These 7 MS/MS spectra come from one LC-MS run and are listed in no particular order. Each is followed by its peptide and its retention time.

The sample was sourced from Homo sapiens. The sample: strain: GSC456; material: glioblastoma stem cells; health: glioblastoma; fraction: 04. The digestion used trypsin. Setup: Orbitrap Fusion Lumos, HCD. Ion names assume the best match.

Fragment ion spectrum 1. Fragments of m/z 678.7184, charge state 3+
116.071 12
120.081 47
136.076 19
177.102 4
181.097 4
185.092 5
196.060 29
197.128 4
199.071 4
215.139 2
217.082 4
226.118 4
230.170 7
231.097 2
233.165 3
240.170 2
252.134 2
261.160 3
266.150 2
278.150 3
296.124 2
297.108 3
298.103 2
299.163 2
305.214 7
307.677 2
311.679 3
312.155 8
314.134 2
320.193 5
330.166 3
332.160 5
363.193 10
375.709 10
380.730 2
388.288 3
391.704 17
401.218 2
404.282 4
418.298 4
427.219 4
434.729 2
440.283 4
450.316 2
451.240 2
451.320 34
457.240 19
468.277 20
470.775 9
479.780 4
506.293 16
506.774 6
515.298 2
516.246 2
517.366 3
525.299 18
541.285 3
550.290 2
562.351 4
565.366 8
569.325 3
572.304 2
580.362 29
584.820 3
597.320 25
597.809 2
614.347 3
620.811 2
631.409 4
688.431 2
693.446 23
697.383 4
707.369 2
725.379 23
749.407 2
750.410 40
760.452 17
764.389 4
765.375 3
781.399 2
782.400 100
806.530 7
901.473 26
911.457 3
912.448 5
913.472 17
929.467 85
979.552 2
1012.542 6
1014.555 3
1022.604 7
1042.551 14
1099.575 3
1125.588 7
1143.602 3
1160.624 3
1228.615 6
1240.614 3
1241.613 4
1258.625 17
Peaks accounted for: 451.320 (y(1) +K[TMTpro]), 580.362 (y(2) +E), 693.446 (y(3) +L), 806.530 (y(4) +I), 1022.604 (y(6) +SE), 525.299 (b(2) +[TMTpro]-GY), 750.410 (b(4) +PQ), 913.472 (b(5) +Y), 1012.542 (b(6) +V), 1099.575 (b(7) +S), 1228.615 (b(8) +E), 562.351 (y(2)-H2O), 312.155 (internal SEI-H2O), 330.166 (internal SEI), 136.076 (imm Y), 305.214 (cleaved tag)
Call: [TMTpro]-GYPQYVSEILEK[TMTpro] (confidence 98%)
Eluted at 110.7 min

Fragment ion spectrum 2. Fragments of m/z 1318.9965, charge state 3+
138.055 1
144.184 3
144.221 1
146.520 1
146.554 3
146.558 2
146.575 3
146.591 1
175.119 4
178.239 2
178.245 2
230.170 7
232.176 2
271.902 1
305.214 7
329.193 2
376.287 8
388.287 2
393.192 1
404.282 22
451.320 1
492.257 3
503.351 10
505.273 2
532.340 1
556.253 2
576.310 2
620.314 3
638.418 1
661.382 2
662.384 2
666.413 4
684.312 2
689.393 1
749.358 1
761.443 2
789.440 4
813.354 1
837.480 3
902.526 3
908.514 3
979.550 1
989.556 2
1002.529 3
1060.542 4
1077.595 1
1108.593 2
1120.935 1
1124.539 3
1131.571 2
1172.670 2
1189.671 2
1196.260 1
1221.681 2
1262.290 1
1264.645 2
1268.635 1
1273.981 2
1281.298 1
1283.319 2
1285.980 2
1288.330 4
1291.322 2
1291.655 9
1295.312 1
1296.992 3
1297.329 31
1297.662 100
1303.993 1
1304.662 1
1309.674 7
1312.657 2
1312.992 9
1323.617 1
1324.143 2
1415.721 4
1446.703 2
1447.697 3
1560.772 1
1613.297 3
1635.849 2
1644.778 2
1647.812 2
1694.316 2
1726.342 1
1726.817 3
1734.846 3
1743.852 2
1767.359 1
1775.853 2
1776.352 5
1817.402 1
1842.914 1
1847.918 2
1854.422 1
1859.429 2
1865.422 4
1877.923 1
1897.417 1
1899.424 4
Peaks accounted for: 175.119 (y(1) +R), 393.192 (y(3) +AM[Oxidation]), 556.253 (y(4) +Y), 684.312 (y(5) +Q), 813.354 (y(6) +E), 1124.539 (y(9) +PTL), 1324.143 (y(21)^2), 1726.817 (y(30)^2), 1776.352 (y(31)^2 +V), 404.282 (b(1) +[TMTpro]-V), 503.351 (b(2) +V), 666.413 (b(3) +Y), 837.480 (b(6) +GGG), 908.514 (b(7) +A), 979.550 (b(8) +A), 1108.593 (b(9) +E), 1221.681 (b(10) +I), 329.193 (y(3)-CH4SO), 492.257 (y(4)-CH4SO), 620.314 (y(5)-CH4SO), 749.358 (y(6)-CH4SO), 1060.542 (y(9)-CH4SO), 1767.359 (y(31)-H2O^2), 376.287 (a(1)), 638.418 (a(3)), 1297.662 (precursor-CH4SO^3), 1312.992 (precursor-H2O^3), 305.214 (cleaved tag)
Call: [TMTpro]-VVYGGGAAEISCALAVSQEADK[TMTpro]CPTLEQYAM[Oxidation]R (confidence 99%)
Eluted at 114.3 min

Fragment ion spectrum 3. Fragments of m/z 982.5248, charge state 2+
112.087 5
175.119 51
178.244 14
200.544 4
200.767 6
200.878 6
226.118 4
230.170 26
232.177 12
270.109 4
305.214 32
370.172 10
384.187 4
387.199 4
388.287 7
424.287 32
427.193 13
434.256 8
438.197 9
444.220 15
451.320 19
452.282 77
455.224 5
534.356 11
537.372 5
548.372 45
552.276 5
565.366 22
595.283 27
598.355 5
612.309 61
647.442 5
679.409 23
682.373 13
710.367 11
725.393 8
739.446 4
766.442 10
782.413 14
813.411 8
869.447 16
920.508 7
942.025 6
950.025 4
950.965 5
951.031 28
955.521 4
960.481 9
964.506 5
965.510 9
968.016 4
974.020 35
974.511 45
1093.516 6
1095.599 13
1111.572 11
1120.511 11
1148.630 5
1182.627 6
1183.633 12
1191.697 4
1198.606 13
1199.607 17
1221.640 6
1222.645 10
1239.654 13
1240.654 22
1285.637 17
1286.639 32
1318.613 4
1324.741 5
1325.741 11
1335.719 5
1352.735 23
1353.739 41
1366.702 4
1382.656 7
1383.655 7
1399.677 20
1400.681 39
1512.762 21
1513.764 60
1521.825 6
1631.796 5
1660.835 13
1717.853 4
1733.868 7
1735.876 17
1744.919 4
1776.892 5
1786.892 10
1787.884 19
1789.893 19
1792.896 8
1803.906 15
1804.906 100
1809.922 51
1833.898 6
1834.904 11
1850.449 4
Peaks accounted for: 175.119 (y(1) +R), 387.199 (y(3) +PD), 444.220 (y(4) +G), 612.309 (y(6) +PA), 725.393 (y(7) +L), 782.413 (y(8) +G), 869.447 (y(9) +S), 1111.572 (y(11) +EL), 1198.606 (y(12) +S), 1285.637 (y(13) +S), 1399.677 (y(14) +N), 1512.762 (y(15) +L), 452.282 (b(1) +[TMTpro]-F), 565.366 (b(2) +L), 679.409 (b(3) +N), 766.442 (b(4) +S), 1095.599 (b(7) +SEL), 1182.627 (b(8) +S), 1239.654 (b(9) +G), 1352.735 (b(10) +L), 370.172 (y(3)-NH3), 427.193 (y(4)-NH3), 595.283 (y(6)-NH3), 965.510 (y(10)-NH3), 1382.656 (y(14)-NH3), 964.506 (b(6)-H2O), 1221.640 (b(9)-H2O), 1335.719 (b(10)-NH3), 424.287 (a(1)), 537.372 (a(2)), 1324.741 (a(10)), 226.118 (internal PAG), 270.109 (internal GPD), 438.197 (internal PAGPD), 112.087 (imm R-NH3), 305.214 (cleaved tag), 1199.607 (y(12) M+1), 1383.655 (y(14)-NH3 M+1)
Call: [TMTpro]-FLNSSELSGLPAGPDR (confidence 99%)
Eluted at 100.1 min

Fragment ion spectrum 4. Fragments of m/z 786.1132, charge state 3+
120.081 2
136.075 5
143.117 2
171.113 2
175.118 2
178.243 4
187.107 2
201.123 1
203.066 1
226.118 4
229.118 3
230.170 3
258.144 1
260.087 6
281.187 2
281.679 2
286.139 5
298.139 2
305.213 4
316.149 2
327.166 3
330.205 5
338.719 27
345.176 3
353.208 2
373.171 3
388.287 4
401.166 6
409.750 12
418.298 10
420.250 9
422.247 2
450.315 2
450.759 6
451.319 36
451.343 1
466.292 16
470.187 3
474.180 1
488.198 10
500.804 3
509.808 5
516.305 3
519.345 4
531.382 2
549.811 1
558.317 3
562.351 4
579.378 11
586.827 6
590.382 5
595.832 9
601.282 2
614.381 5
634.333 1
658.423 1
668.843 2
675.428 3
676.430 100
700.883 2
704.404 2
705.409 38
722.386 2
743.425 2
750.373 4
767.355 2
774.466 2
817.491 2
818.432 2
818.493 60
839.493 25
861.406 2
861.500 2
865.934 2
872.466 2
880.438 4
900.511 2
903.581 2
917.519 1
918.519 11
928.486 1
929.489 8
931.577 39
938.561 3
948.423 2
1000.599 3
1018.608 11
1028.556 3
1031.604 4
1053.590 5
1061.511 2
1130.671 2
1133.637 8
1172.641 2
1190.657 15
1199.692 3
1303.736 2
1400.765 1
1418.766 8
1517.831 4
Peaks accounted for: 451.319 (y(1) +K[TMTpro]), 579.378 (y(2) +Q), 676.430 (y(3) +P), 338.719 (y(3)^2), 839.493 (y(4) +Y), 420.250 (y(4)^2), 938.561 (y(5) +V), 1053.590 (y(6) +D), 418.298 (b(1) +[TMTpro]-I), 519.345 (b(2) +T), 590.382 (b(3) +A), 705.409 (b(4) +D), 818.493 (b(5) +L), 931.577 (b(6) +L), 1018.608 (b(7) +S), 1133.637 (b(8) +N[Deamidated]), 1190.657 (b(9) +G), 1303.736 (b(10) +I), 1418.766 (b(11) +D), 1517.831 (b(12) +V), 562.351 (y(2)-NH3), 281.679 (y(2)-NH3^2), 658.423 (y(3)-H2O), 330.205 (y(3)-NH3^2), 1000.599 (b(7)-H2O), 1172.641 (b(9)-H2O), 1400.765 (b(11)-H2O), 903.581 (a(6)), 143.117 (internal GI-CO), 171.113 (internal GI), 201.123 (internal LS), 203.066 (internal SN[Deamidated]), 226.118 (internal PQ), 229.118 (internal DL), 260.087 (internal SN[Deamidated]G), 286.139 (internal N[Deamidated]GI), 298.139 (internal LSN[Deamidated]-H2O), 316.149 (internal LSN[Deamidated]), 373.171 (internal LSN[Deamidated]G), 401.166 (internal N[Deamidated]GID), 136.075 (imm Y), 305.213 (cleaved tag)
Call: [TMTpro]-ITADLLSN[Deamidated]GIDVYPQK[TMTpro] (confidence 99%)
Eluted at 121.1 min

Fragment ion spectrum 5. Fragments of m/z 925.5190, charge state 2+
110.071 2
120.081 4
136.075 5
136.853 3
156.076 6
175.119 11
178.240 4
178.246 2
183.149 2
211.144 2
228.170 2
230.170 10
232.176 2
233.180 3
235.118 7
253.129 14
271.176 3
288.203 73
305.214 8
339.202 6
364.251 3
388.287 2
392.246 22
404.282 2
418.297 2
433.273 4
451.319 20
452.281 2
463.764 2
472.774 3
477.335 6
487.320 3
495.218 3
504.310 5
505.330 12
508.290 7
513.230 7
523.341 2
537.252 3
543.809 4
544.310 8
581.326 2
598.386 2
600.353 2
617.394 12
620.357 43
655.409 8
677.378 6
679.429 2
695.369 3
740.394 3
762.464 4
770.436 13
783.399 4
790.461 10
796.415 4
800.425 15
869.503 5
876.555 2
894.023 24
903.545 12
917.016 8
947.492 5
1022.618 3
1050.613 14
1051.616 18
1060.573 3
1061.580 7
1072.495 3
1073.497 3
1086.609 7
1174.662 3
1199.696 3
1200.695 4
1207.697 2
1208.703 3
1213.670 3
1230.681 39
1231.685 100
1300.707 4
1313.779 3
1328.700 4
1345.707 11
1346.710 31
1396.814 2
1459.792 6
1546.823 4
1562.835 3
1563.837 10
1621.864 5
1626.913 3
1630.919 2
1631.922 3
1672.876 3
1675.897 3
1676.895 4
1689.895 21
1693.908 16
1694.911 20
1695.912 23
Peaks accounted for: 175.119 (y(1) +R), 288.203 (y(2) +L), 800.425 (y(8)), 947.492 (y(9) +F), 1060.573 (y(10) +L), 1230.681 (y(12) +GI), 1345.707 (y(13) +N[Deamidated]), 392.246 (b(1) +[TMTpro]-S), 505.330 (b(2) +I), 620.357 (b(3) +N[Deamidated]), 677.378 (b(4) +G), 790.461 (b(5) +I), 903.545 (b(6) +L), 1050.613 (b(7) +F), 1562.835 (b(13)), 271.176 (y(2)-NH3), 783.399 (y(8)-NH3), 487.320 (b(2)-H2O), 364.251 (a(1)), 477.335 (a(2)), 762.464 (a(5)), 1022.618 (a(7)), 513.230 (internal PGGSVD), 120.081 (imm F), 305.214 (cleaved tag), 1051.616 (b(7) M+1)
Call: [TMTpro]-SIN[Deamidated]GILFPGGSVDLR (confidence 99%)
Eluted at 115.6 min

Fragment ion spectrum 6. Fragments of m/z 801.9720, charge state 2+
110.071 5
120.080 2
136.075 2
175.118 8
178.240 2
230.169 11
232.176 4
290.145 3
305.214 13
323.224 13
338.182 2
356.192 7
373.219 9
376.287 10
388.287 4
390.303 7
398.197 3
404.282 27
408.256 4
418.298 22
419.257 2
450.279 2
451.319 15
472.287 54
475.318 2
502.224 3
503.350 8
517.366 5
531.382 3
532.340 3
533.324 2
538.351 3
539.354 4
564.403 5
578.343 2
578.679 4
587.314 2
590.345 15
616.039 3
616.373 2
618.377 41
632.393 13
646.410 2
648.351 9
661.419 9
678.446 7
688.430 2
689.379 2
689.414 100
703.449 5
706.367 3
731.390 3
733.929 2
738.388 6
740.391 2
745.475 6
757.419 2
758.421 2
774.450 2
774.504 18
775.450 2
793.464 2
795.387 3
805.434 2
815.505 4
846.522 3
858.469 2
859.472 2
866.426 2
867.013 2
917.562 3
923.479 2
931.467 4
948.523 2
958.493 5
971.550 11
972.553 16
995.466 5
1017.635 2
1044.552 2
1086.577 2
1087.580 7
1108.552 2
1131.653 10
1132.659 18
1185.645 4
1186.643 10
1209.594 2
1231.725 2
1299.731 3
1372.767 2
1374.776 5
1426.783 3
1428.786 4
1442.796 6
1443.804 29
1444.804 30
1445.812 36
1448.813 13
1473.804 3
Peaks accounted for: 175.118 (y(1) +R), 373.219 (y(3) +PT), 472.287 (y(4) +V), 587.314 (y(5) +D), 757.419 (y(7) +AV), 858.469 (y(8) +T), 971.550 (y(9) +L), 1086.577 (y(10) +D), 1185.645 (y(11) +V), 418.298 (b(1) +[TMTpro]-L), 517.366 (b(2) +V), 632.393 (b(3) +D), 745.475 (b(4) +L), 846.522 (b(5) +T), 917.562 (b(6) +A), 1131.653 (b(8) +VD), 356.192 (y(3)-NH3), 740.391 (y(7)-NH3), 390.303 (a(1)), 793.464 (precursor-NH3^2), 305.214 (cleaved tag), 859.472 (y(8) M+1)
Call: [TMTpro]-LVDLTAVDVPTR (confidence 99%)
Eluted at 102.0 min

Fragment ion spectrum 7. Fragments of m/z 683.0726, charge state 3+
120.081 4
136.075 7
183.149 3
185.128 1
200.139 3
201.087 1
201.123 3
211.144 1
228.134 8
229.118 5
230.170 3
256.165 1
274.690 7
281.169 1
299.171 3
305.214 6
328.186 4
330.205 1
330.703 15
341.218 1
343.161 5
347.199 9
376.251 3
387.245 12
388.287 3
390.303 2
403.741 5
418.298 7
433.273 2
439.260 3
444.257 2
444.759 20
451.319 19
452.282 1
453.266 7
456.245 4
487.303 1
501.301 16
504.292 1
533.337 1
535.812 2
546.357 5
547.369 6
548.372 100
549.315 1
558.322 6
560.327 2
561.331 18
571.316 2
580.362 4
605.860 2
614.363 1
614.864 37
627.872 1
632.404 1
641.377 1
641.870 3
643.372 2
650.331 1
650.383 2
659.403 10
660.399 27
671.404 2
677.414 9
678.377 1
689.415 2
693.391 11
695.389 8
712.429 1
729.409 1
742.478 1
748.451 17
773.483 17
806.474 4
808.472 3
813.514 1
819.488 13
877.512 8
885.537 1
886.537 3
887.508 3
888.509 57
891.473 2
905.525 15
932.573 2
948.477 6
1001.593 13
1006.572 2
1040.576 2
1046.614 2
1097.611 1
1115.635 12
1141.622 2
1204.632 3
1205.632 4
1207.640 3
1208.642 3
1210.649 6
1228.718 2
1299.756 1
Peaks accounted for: 451.319 (y(1) +K[TMTpro]), 548.372 (y(2) +P), 274.690 (y(2)^2), 677.414 (y(3) +E), 748.451 (y(4) +A), 819.488 (y(5) +A), 932.573 (y(6) +L), 1046.614 (y(7) +N), 376.251 (b(1) +[TMTpro]-A), 433.273 (b(2) +G), 561.331 (b(3) +Q), 660.399 (b(4) +V), 773.483 (b(5) +L), 888.509 (b(6) +D), 1001.593 (b(7) +I), 1115.635 (b(8) +N), 1228.718 (b(9) +L), 1299.756 (b(10) +A), 659.403 (y(3)-H2O), 330.205 (y(3)-H2O^2), 643.372 (b(4)-NH3), 533.337 (a(3)), 632.404 (a(4)), 185.128 (internal LA), 200.139 (internal QV-CO), 201.087 (internal AE), 201.123 (internal LD-CO), 228.134 (internal QV), 229.118 (internal LD), 256.165 (internal LAA), 299.171 (internal NLA), 328.186 (internal VLD), 341.218 (internal QVL), 343.161 (internal DIN), 456.245 (internal QVLD), 305.214 (cleaved tag)
Call: [TMTpro]-AGQVLDINLAAEPK[TMTpro] (confidence 99%)
Eluted at 99.2 min